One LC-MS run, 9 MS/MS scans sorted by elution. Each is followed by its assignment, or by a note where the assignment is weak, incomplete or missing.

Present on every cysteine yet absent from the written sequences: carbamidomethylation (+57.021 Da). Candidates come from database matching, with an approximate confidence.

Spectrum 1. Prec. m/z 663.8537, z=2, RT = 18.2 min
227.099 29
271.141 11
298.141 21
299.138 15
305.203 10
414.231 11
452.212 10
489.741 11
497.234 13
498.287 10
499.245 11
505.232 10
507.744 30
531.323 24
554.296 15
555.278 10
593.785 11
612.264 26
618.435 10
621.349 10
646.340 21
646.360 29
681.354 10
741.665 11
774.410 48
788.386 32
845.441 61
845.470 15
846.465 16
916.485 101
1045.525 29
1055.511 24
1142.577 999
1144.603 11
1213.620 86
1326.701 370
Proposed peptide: unidentified

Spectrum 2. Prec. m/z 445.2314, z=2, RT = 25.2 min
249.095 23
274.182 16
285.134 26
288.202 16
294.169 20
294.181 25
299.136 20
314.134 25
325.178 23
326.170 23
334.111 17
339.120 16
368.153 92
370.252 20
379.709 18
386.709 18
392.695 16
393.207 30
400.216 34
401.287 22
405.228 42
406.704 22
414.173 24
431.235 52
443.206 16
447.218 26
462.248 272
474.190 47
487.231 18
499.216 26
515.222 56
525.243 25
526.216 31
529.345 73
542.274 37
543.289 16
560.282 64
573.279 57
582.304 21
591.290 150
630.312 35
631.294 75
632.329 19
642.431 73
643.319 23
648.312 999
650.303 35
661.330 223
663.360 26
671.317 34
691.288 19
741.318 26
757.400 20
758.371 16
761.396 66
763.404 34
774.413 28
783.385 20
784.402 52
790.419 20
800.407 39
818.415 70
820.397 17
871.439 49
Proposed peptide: unassigned

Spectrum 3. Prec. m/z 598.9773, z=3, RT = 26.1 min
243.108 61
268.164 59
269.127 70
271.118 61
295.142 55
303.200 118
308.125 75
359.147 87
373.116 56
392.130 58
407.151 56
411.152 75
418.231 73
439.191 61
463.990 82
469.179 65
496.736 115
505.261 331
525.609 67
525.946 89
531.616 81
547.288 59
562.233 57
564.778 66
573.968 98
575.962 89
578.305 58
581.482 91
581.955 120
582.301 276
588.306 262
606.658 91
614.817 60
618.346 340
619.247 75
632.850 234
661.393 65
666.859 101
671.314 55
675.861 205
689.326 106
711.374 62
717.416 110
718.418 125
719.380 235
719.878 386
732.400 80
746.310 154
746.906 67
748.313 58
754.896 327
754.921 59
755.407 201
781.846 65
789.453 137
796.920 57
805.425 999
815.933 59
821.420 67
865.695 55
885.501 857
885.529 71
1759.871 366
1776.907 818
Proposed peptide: no reliable match

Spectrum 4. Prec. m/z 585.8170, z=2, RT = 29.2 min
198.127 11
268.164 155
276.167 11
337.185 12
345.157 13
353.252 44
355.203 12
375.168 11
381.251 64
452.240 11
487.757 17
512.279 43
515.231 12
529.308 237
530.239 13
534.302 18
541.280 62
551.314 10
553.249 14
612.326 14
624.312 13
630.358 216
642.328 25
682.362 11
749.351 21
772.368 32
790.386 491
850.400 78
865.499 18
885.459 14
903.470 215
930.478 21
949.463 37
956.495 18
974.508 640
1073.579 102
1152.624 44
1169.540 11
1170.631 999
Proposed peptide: not identified

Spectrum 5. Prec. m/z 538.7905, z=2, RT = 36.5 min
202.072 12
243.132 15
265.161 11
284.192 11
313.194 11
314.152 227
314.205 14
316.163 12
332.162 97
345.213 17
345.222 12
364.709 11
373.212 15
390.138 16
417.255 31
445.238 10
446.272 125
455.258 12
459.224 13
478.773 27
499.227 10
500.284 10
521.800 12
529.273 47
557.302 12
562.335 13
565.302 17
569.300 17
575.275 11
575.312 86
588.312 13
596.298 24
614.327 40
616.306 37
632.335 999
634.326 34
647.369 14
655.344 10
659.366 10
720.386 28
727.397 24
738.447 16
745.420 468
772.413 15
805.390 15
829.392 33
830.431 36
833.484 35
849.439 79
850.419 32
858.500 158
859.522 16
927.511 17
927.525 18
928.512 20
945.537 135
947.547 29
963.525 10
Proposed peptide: no confident match

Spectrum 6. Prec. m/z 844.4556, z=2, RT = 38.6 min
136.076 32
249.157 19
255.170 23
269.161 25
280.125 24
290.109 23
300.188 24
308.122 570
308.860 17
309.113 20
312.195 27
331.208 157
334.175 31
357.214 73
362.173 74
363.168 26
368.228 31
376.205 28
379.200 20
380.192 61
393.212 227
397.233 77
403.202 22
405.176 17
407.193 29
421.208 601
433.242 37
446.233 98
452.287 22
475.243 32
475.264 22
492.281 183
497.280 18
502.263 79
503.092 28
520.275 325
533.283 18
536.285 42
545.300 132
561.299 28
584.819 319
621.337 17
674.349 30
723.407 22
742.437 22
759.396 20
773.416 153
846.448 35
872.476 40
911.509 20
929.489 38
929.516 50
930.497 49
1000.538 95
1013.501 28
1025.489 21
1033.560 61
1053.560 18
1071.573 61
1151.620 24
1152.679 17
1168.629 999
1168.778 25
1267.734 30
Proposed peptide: no peptide assigned

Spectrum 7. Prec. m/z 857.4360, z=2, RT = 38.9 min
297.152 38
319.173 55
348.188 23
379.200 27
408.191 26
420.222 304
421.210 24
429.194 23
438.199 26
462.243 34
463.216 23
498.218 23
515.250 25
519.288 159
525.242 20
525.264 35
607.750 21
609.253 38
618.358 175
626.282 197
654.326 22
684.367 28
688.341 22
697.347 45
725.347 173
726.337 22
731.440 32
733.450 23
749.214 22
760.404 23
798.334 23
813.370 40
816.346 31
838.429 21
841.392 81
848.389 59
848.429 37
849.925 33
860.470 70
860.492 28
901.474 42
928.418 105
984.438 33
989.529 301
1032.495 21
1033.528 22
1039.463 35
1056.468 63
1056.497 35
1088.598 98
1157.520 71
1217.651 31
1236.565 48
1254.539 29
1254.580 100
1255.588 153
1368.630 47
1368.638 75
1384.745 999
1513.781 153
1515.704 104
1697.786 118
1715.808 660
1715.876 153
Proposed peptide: no peptide assigned

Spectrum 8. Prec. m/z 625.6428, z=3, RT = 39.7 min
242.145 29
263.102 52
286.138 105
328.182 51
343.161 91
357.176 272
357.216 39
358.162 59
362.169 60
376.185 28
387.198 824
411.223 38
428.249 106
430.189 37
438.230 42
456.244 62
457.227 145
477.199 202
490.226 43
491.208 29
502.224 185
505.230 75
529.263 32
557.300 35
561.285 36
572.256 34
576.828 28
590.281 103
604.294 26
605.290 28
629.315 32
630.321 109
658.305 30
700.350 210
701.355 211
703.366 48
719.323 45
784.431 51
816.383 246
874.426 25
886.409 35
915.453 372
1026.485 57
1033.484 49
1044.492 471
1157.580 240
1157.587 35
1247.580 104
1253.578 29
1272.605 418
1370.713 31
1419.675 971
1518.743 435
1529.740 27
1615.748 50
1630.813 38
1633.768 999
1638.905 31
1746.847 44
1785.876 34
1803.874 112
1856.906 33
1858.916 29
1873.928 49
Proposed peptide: no reliable match

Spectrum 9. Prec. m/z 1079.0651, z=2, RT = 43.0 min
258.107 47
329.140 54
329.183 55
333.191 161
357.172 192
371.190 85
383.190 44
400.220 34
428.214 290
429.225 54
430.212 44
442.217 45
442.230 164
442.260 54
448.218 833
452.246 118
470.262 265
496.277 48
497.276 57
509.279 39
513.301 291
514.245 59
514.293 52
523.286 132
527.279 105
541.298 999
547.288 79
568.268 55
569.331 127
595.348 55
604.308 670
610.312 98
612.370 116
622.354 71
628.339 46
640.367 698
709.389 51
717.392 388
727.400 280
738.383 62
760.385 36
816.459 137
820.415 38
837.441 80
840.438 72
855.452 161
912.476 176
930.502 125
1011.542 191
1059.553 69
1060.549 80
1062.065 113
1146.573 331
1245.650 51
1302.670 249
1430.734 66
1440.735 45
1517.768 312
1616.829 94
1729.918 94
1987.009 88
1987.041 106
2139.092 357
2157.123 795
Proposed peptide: not identified
Several fragments fit a peptide of similar m/z: AVADALVSQGVSQNVLGVDWK (2+), giving 333.191 = y2, 428.214 = b5, 448.218 = y3, 541.298 = b6, 547.288 = y4, 604.308 = y5, 640.367 = b7, 717.392 = y6, 727.400 = b8, 816.459 = y7, 855.452 = b9, 912.476 = b10, 930.502 = y8, 1011.542 = b11

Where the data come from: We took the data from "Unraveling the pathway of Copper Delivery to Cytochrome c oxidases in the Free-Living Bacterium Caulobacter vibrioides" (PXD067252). Origin (species): Caulobacter vibrioides NA1000. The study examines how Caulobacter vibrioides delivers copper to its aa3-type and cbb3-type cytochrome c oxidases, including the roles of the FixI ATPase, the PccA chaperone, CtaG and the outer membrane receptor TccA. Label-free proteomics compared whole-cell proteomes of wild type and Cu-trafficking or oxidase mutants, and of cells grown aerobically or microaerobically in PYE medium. Experimental condition: strain: NA1000; material: whole cells. The peptides result from digestion with trypsin. Which instrument? timsTOF Pro.